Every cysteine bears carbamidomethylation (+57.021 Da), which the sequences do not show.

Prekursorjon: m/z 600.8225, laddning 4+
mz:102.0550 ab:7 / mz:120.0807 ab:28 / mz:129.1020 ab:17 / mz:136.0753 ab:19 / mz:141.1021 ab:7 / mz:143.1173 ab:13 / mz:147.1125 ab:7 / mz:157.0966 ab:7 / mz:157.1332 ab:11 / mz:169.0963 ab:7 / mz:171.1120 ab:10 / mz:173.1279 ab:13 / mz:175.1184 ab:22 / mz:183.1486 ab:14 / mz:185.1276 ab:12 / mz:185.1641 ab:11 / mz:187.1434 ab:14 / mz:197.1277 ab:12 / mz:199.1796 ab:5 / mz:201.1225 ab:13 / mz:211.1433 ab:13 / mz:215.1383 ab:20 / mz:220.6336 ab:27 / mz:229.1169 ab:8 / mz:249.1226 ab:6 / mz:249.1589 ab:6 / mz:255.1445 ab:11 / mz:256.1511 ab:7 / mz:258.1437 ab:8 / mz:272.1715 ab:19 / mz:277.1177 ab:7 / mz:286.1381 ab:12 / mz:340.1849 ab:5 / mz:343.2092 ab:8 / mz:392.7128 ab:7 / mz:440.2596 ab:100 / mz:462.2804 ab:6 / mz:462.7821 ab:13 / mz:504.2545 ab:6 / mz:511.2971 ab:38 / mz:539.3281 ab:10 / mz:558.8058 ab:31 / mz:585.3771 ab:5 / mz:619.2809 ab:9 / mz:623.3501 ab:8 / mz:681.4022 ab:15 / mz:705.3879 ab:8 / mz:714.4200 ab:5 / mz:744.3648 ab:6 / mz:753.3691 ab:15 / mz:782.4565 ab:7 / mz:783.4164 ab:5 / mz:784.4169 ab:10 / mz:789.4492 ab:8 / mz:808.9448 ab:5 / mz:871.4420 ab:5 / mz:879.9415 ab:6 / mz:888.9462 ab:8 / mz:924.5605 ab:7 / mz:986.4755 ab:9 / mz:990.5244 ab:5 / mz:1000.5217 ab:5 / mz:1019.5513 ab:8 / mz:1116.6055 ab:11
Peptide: EFARDNKPLGTFELTGIAPAPR (prob. 99%)
Molecular formula: C108H170N30O32
Matched intensity: 61%
Cleavages seen: 12 of 21
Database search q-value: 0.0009
Explained peaks:
175.12 y1
272.17 y2
343.21 y3
440.26 y4
220.63 y4(2+)
511.30 y5
256.15 y5(2+)
681.40 y7
782.46 y8
277.12 b2
504.25 b4
619.28 b5
753.37 b13(2+)
888.95 b16(2+)
255.14 y2-NH3
744.36 b13-H2O(2+)
879.94 b16-H2O(2+)
102.06 a1
249.12 a2
141.10 internal AP-CO
143.12 internal LG-CO
157.13 internal IA-CO
169.10 internal AP
171.11 internal LG
183.15 internal PL-CO
185.13 internal IA
187.14 internal LT-CO
197.13 internal LT-H2O
211.14 internal PL
215.14 internal LT
120.08 F immonium

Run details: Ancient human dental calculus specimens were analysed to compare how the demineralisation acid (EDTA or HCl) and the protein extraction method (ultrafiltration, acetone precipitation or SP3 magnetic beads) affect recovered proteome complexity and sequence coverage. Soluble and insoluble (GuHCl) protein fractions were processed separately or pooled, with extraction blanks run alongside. Calculus prewashed and demineralised in EDTA or HCl; pellet extracted with GuHCl; soluble/insoluble fractions processed by 3 kDa ultrafiltration, acetone precipitation or SP3 beads; reduced, alkylated, trypsin digested, C18 zip-tip desalted; LC-MS/MS on Orbitrap Elite or Q Exactive. Conditions of this sample: organism: Homo sapiens; material: ancient dental calculus; protein fraction: insoluble (GuHCl). Digest: trypsin.